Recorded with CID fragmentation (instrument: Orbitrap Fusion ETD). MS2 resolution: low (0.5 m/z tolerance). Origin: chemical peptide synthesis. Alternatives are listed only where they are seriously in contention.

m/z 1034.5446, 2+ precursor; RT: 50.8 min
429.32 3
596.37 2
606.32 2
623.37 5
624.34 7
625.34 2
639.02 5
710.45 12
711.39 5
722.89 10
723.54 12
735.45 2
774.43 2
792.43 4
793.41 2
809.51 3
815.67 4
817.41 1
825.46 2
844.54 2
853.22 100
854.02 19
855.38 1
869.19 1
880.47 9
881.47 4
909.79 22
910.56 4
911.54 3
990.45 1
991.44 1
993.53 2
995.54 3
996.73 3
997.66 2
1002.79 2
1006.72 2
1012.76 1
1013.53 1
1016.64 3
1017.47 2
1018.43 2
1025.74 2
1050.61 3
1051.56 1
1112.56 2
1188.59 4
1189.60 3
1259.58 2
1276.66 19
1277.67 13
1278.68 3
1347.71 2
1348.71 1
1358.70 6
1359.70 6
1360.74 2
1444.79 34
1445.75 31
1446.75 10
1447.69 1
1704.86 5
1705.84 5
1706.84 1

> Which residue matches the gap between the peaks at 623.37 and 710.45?
The gap equals 87.08 and corresponds to serine (S), which has a residue mass of 87.03.

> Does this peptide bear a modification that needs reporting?
The answer is no.

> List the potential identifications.
SYLPYPAPEGIAVSPLSLHG (prob. 99%)

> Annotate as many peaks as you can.
853.22 is y17^2; 1444.79 is y15; 909.79 is y18^2; 1276.66 is y13; 1277.67 is y13 13C; 710.45 is y7; 722.89 is y15^2; 880.47 is y9; 624.34 is b5; 1359.70 is b13 13C; 1358.70 is b13; 623.37 is y6; 1705.84 is y17 13C; 639.02 is y13^2; 711.39 is y7 13C; 1704.86 is y17; 881.47 is y9 13C; 792.43 is b7; 1188.59 is b11; 1050.61 is y11; 1189.60 is b11 13C; 809.51 is y8; 793.41 is b7 13C; 625.34 is b5 13C; 774.43 is b7-H2O; 1051.56 is y11 13C

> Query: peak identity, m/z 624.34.
The peak at m/z 624.34 is the ion b5, which here means the first 5 residues (SYLPY), charge 1+.

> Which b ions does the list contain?
b5, b7, b11 and b13.